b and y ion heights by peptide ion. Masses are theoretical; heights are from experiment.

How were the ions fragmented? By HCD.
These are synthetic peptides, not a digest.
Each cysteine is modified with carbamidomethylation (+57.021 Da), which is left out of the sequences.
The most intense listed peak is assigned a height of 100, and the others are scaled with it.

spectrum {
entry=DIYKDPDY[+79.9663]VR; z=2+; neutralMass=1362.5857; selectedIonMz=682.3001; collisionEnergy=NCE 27
#m/z	intensità	assegnazione
175.119	5	y1
229.118	15	b2
274.187	2	y2
392.182	7	b3
486.713	25	y7^2
517.217	10	y3
520.277	4	b4
568.245	56	y8^2
624.787	14	y9^2
632.244	3	y4
635.304	38	b5
729.297	100	y5
844.324	66	y6
847.383	4	b7
972.419	22	y7
1090.413	2	b8
1135.482	13	y8
1189.481	2	b9
}

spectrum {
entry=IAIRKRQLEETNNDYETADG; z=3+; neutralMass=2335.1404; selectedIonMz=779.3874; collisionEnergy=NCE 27
#m/z	intensità	assegnazione
191.066	21	y2
262.103	6	y3
363.151	6	y4
492.194	2	y5
554.851	3	b9^2
619.372	6	b10^2
669.896	3	b11^2
726.918	7	b12^2
783.939	9	b13^2
841.453	100	b14^2
922.984	41	b15^2
987.506	75	b16^2
1038.029	14	b17^2
1073.548	21	b18^2
}

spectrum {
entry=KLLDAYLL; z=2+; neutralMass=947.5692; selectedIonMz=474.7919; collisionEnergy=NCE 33
#m/z	intensità	assegnazione
132.102	73	y1
242.186	5	b2
245.186	22	y2
355.270	12	b3
470.297	20	b4
541.334	58	b5
704.398	100	b6
817.482	33	b7
}

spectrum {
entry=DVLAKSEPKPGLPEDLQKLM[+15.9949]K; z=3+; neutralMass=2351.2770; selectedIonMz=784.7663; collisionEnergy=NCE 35
#m/z	intensità	assegnazione
147.113	19	y1
215.103	100	b2
268.167	21	y4^2
294.148	25	y2
328.187	63	b3
399.224	19	b4
407.232	13	y3
533.301	3	b10^2
535.327	11	y4
559.300	27	y9^2
614.351	7	b6
615.842	1	y10^2
663.386	4	y5
692.879	12	y12^2
743.393	15	b7
756.926	3	y13^2
776.470	7	y6
788.914	3	b15^2
805.453	7	y14^2
840.446	1	b8
845.457	3	b16^2
891.497	7	y7
913.490	8	y16^2
968.541	4	b9
977.538	7	y17^2
1013.056	5	y18^2
1069.598	3	y19^2
1117.592	20	y9
1235.699	3	b12
}

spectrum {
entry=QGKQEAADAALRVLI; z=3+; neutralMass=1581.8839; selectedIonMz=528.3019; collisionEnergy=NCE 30
#m/z	intensità	assegnazione
132.102	47	y1
186.087	3	b2
245.186	14	y2
286.145	4	b5^2
321.664	14	b6^2
342.742	4	y6^2
357.182	12	b7^2
414.696	23	b8^2
450.215	22	b9^2
485.733	6	b10^2
500.355	20	y4
613.440	89	y5
620.326	13	b12^2
642.321	14	b6
669.860	30	b13^2
684.477	100	y6
713.358	10	b7
726.402	11	b14^2
727.920	6	y14^2
755.514	57	y7
828.385	11	b8
870.541	67	y8
941.578	24	y9
}

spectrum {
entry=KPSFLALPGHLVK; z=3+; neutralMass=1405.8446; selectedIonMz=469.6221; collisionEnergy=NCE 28
#m/z	intensità	assegnazione
147.113	5	y1
226.155	2	b2
246.181	1	y2
287.173	2	b5^2
322.692	4	b6^2
325.703	60	y6^2
359.265	2	y3
382.245	3	y7^2
460.255	5	b4
496.324	3	y4
524.801	3	b10^2
553.346	10	y5
573.340	14	b5
581.343	1	b11^2
630.877	1	b12^2
639.882	2	y12^2
644.377	89	b6
650.398	100	y6
757.461	20	b7
763.482	5	y7
834.520	3	y8
}